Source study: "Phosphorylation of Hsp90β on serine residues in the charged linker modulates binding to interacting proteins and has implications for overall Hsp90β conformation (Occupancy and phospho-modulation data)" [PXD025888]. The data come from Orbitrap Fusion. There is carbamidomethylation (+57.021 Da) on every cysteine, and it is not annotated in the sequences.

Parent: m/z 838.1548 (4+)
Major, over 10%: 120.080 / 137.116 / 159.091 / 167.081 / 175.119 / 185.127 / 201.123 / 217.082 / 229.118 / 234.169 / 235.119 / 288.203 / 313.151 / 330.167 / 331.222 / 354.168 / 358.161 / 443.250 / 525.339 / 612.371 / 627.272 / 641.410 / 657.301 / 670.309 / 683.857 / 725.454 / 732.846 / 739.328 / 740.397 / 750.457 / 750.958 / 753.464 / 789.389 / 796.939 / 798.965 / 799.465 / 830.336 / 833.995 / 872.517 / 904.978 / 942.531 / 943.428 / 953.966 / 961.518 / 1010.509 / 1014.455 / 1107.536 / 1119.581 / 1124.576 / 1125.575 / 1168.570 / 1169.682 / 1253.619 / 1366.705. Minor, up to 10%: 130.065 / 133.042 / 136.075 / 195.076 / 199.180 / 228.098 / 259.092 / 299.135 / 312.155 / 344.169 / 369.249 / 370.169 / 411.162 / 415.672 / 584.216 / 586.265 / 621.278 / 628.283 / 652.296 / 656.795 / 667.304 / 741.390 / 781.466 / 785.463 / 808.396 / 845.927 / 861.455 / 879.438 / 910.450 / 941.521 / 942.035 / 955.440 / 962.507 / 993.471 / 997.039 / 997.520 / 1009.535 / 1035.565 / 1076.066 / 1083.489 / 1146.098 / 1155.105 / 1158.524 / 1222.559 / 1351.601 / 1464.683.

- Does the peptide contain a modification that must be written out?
  Yes. To be listed: phosphorylation on S25.

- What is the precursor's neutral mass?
  3348.590 Da, calculated as (m/z − 1.00728) × 4.

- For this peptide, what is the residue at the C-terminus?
  Arginine, i.e. R.

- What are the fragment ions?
  133.042 -> imm. C(cam); 175.119 -> y1; 185.127 -> int(LA); 201.123 -> a2; 217.082 -> int(SE); 229.118 -> b2; 259.092 -> int(EE); 288.203 -> y2; 313.151 -> int(PSQ); 330.167 -> a3; 358.161 -> b3; 443.250 -> int(ISEL); 586.265 -> int(PSQCL); 641.410 -> y5; 652.296 -> b6-H2O; 657.301 -> int(PSQCLA); 667.304 -> y11-H2O^2+; 670.309 -> b6; 683.857 -> y12-H3PO4^2+; 732.846 -> y12^2+; 740.397 -> y13-H3PO4^2+; 781.466 -> y7-H3PO4; 789.389 -> y13^2+; 796.939 -> y14-H3PO4^2+; 830.336 -> b7; 845.927 -> y14^2+; 879.438 -> y7; 904.978 -> y16-H3PO4^2+; 910.450 -> y15^2+; 943.428 -> b8; 953.966 -> y16^2+; 961.518 -> y17-H3PO4^2+; 997.039 -> y18-H3PO4^2+; 1010.509 -> y17^2+; 1014.455 -> b9; 1076.066 -> y20-H3PO4^2+; 1107.536 -> y9; 1119.581 -> y21-H3PO4^2+; 1124.576 -> y10-H3PO4; 1125.575 -> y10-H3PO4 13C; 1155.105 -> y22-H3PO4^2+; 1168.570 -> y21^2+; 1222.559 -> y10; 1253.619 -> y11-H3PO4; 1351.601 -> y11; 1366.705 -> y12-H3PO4; 1464.683 -> y12

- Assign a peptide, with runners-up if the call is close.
  VEEPSQCLASGTAISELIIEDNNAS(+79.97)PQKLR, near certain